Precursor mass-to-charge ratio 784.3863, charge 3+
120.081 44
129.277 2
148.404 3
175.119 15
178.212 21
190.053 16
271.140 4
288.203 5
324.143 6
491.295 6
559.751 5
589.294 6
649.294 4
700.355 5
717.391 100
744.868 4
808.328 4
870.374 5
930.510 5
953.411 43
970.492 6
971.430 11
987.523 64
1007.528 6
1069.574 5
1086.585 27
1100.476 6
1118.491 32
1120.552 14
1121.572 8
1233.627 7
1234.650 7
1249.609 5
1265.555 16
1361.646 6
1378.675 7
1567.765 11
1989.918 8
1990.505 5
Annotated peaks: 491.295 -> y4, 717.391 -> y6, 930.510 -> y8, 987.523 -> y9, 1086.585 -> y10, 870.374 -> b8, 971.430 -> b9, 1118.491 -> b10, 559.751 -> b10^2, 1265.555 -> b11, 700.355 -> y6-NH3, 970.492 -> y9-NH3, 1069.574 -> y10-NH3, 324.143 -> b3-H2O, 953.411 -> b9-H2O, 1100.476 -> b10-H2O, 271.140 -> internal-VGN, 120.081 -> imm(F)
First choice: GFHGDLNETFFVGNVPESTRK
Reliability: fairly confident
Molecular formula: C105H155N29O33
Mass error: +1.2 ppm
Intensity explained: 70%
Bonds covered: 8 of 20
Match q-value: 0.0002
Species: Trichoplusia ni
Order not fixed by the main ion series: G1-E8, N14-V15, P16-E17, S18-K21

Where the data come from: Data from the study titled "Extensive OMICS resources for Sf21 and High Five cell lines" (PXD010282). The study covers Spodoptera frugiperda and Trichoplusia ni. Protease used: trypsin. The software merged each recognised isotope cluster into one peak at charge 1.